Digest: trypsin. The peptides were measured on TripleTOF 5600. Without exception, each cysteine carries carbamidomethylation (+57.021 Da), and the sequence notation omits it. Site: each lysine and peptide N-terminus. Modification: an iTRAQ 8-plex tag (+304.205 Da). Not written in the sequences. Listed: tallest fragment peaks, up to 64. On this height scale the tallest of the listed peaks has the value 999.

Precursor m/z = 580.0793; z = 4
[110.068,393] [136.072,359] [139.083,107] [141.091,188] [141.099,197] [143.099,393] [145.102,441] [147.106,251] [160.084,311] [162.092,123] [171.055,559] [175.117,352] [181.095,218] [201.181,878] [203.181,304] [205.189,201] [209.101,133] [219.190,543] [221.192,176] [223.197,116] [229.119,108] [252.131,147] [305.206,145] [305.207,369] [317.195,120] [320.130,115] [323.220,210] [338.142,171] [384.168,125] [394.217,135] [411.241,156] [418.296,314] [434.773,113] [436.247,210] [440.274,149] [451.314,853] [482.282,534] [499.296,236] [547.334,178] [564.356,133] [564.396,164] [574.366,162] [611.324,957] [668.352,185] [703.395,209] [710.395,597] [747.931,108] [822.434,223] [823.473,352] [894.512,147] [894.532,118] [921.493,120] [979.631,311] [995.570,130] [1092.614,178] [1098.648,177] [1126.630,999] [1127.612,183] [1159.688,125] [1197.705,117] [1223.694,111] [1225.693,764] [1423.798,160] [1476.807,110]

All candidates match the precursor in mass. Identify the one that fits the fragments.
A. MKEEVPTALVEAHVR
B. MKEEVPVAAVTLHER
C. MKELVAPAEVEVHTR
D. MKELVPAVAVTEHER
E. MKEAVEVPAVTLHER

Chosen: A (MKEEVPTALVEAHVR). b and y ion matches: 16 for A, 8 for B, 4 for C, 4 for D and 4 for E.

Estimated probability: 0.99
Peak identities:
  175.117 y1
  411.241 y3
  482.282 y4
  611.324 y5
  710.395 y6
  823.473 y7
  894.512 y8
  995.570 y9
  1092.614 y10
  436.247 b1
  434.773 b2²⁺
  499.296 b3²⁺
  1126.630 b4
  1225.693 b5
  1423.798 b7
  747.931 b8²⁺
  394.217 y3-NH3
  703.395 b7-H2O²⁺
  1476.807 b8-H2O
  1197.705 a5
  320.130 internal EAH-H2O
  338.142 internal EAH
  110.068 imm H